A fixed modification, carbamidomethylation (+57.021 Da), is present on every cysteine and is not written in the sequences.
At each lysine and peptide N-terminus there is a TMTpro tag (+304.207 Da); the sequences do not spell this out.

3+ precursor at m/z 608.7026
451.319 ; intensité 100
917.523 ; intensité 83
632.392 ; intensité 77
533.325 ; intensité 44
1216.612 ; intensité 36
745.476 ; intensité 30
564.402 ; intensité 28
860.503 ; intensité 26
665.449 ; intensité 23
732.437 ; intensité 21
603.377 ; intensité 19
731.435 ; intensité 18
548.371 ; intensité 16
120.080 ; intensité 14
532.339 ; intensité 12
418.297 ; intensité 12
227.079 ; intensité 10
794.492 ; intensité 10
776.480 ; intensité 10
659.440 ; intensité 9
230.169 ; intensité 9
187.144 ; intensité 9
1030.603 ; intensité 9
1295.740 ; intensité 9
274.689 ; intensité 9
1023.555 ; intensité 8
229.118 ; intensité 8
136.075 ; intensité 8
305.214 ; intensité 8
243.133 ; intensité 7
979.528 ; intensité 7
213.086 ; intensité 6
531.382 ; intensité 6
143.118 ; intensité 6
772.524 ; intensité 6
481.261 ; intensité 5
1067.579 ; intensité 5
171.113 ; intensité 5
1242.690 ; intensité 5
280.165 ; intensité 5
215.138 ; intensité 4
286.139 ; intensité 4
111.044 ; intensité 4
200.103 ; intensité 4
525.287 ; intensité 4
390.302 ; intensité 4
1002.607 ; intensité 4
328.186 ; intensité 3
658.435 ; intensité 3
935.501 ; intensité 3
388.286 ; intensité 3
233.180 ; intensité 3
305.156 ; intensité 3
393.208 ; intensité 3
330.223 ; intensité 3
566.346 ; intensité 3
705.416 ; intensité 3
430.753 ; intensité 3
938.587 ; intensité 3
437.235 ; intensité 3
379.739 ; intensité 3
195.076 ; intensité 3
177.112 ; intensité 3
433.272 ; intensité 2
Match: LDVLDGLETIK
Confidence: toss-up
Lower-ranked matches: LDVLDGLETLK (toss-up)
The I/L forms fit the peaks equally well.
Neutral mass: 1823.086 Da
Ion assignments under the best match:
m/z 451.32: y1
m/z 917.52: b6
m/z 632.39: b3
m/z 533.33: b2
m/z 745.48: b4
m/z 564.40: y2
m/z 860.50: b5
m/z 665.45: y3
m/z 418.30: b1
m/z 794.49: y4
m/z 776.48: y4-H2O
m/z 187.14: int(TI-CO)
m/z 1030.60: b7
m/z 229.12: int(LD)
m/z 305.21: tag ion
m/z 243.13: int(LE)
m/z 143.12: int(GL-CO)
m/z 171.11: int(GL)
m/z 1242.69: b9-H2O
m/z 215.14: int(TI)
m/z 286.14: int(LDG)
m/z 390.30: a1
m/z 1002.61: a7
m/z 328.19: int(DVL)

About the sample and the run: Proteolysis was carried out with trypsin. Tandem mass spectra were obtained on Orbitrap Exploris 480. These are deconvoluted peaks, so an ion of higher charge, the precursor included, can appear at its 1+ m/z.